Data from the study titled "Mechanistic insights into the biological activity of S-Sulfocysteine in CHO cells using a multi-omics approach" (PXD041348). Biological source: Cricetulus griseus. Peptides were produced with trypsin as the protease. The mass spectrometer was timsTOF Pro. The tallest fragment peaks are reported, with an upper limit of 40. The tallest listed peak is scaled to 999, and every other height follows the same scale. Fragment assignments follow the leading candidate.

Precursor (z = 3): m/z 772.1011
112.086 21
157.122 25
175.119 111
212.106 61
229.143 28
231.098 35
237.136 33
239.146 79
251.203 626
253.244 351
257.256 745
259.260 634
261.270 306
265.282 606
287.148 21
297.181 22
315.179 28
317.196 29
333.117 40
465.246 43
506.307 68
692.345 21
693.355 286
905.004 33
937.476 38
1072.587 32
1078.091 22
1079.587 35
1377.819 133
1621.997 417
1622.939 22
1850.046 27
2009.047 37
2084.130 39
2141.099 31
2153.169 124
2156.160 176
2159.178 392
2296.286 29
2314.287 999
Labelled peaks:
| m/z | ion |
|---|---|
| 175.119 | y_1 +R |
| 506.307 | y_4 +FLA |
| 1377.819 | y_9 |
| 1850.046 | y_13 |
| 465.246 | b_1 +(+304.21)-C(+57.02) |
| 693.355 | b_3 +LD |
| 937.476 | b_5 +PF |
| 905.004 | b_10++ |
| 2314.287 | precursor |
| 112.086 | imm. R-NH3 |
Rank 1: (+304.21)-C(+57.02)LDPFPNLK(+304.21)DFLAR 0.90
Modifications: a TMTpro tag on the N-terminus, carbamidomethylation on C1 and a TMTpro tag on K9
Elemental formula: C94[13C]14H170N22[15N]4O27S
Monoisotopic mass: 2313.2801 Da
Mass error: +0.6 ppm
Matched intensity: 26%
Bond coverage: 5 of 13
Residues the ladder does not order: L2-D3, P4-F5, P6-D10, F11-A13